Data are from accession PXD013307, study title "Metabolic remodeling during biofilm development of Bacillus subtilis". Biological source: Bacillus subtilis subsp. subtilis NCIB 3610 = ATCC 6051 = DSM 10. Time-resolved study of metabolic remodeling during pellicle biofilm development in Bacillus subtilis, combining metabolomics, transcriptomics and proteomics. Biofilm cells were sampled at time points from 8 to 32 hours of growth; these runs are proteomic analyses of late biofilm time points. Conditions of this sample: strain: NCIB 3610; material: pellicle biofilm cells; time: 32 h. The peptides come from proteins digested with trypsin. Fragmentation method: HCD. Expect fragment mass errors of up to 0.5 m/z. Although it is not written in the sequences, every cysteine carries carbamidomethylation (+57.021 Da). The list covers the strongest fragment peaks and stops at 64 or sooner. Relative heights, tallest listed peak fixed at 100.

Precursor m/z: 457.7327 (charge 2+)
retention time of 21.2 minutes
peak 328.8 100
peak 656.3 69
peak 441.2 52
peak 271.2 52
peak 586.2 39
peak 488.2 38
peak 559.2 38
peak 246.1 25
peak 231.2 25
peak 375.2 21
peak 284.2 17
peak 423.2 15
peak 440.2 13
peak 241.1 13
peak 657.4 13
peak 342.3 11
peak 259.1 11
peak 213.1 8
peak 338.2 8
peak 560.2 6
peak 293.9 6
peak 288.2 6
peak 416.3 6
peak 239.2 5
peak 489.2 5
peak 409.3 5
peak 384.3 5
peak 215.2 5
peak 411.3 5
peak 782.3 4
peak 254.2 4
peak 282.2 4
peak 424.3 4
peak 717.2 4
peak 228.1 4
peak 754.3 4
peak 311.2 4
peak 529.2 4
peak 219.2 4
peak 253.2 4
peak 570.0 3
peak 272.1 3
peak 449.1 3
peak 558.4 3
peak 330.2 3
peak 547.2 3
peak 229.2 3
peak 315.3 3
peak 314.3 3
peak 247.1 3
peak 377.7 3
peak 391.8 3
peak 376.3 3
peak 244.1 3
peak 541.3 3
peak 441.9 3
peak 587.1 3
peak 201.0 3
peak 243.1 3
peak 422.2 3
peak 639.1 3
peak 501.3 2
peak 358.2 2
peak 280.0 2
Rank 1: EEPALEAR [99%]
Modifications: none | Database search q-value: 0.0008 | From protein: Spore coat protein O (cotO, O31622) | Position in protein: 120-127 | Taxon: Bacillus subtilis | Stretches of unproven order: A7-R8
Fragment matches: 228.1 y2-H2O, 231.2 a2, 241.1 b2-H2O, 246.1 y2, 259.1 b2, 328.8 y6 2+, 338.2 b3-H2O, 358.2 y3-NH3, 375.2 y3, 376.3 y3 isotope, 488.2 y4, 489.2 y4 isotope, 541.3 y5-H2O, 559.2 y5, 560.2 y5 isotope, 656.3 y6, 657.4 y6 isotope